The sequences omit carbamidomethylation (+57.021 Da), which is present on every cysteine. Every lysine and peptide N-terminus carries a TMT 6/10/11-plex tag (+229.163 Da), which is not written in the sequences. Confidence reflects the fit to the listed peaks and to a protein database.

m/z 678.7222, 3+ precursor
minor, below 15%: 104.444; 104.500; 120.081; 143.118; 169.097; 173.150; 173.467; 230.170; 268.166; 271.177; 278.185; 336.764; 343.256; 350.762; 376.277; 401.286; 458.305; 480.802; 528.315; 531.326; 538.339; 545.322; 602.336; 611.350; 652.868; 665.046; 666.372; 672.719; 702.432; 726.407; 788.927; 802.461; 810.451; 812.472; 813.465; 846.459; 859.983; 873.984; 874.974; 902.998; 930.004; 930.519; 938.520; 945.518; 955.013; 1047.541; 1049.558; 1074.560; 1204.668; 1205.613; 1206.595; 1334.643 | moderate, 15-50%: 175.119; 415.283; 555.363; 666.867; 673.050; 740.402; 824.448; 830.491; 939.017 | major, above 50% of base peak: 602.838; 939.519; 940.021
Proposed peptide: LKEMEDQFPAVIR
How sure: 0.99
Also possible: none
Mass error: +3.1 ppm
Bonds covered: 12 of 12
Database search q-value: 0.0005
Protein match: Ion transport domain-containing protein (CHLRE_10g434600v5, A0A2K3DA34)
Protein positions: 1773-1785
Protein's organism: Chlamydomonas reinhardtii
Neutral mass: 2033.145 Da
Order not fixed by the main ion series: none
Fragment matches: 175.12 = y1, 458.31 = y4, 555.36 = y5, 278.19 = y5^2, 702.43 = y6, 830.49 = y7, 945.52 = y8, 1074.56 = y9, 1205.61 = y10, 1334.64 = y11, 846.46 = y12^2, 343.26 = b1, 350.76 = b2^2, 415.28 = b3^2, 480.80 = b4^2, 545.32 = b5^2, 1204.67 = b6, 602.84 = b6^2, 666.87 = b7^2, 740.40 = b8^2, 788.93 = b9^2, 824.45 = b10^2, 873.98 = b11^2, 930.52 = b12^2, 271.18 = y2-17, 538.34 = y5-17, 813.47 = y7-17, 672.72 = prec-18^3, 673.05 = prec-17^3, 169.10 = PA internal, 268.17 = PAV internal, 120.08 = F immonium, 230.17 = cleaved tag

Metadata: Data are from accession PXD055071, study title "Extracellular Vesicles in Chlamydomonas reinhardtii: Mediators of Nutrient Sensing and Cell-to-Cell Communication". The sample was sourced from Chlamydomonas reinhardtii. The protease used was trypsin. The mass spectrometer used was Orbitrap Fusion, with HCD as the fragmentation method.